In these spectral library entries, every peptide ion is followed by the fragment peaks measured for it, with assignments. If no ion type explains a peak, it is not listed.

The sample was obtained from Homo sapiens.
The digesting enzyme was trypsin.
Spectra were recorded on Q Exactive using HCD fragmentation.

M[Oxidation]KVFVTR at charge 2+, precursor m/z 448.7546
> 112.087: 14 imm. R-NH3
> 158.092: 28 y1-NH3
> 175.119: 122 y1
> 201.123: 12 int VT
> 212.139: 250 b2-CH4SO
> 219.149: 24 int VF-CO
> 247.143: 44 int VF
> 258.127: 24 b2-H2O
> 259.111: 43 b2-NH3
> 259.140: 79 y2-NH3
> 276.137: 165 b2
> 276.165: 71 y2
> 311.207: 81 b3-CH4SO
> 346.211: 12 int VFV
> 347.210: 22 a3
> 357.194: 22 b3-H2O
> 358.207: 23 y3-NH3
> 375.205: 117 b3
> 375.234: 148 y3
> 416.754: 150 precursor-CH4SO++
> 505.276: 27 y4-NH3
> 522.302: 828 y4
> 604.345: 13 y5-NH3
> 621.370: 1000 y5
> 732.437: 15 y6-NH3
> 749.464: 139 y6
P(correct): 99%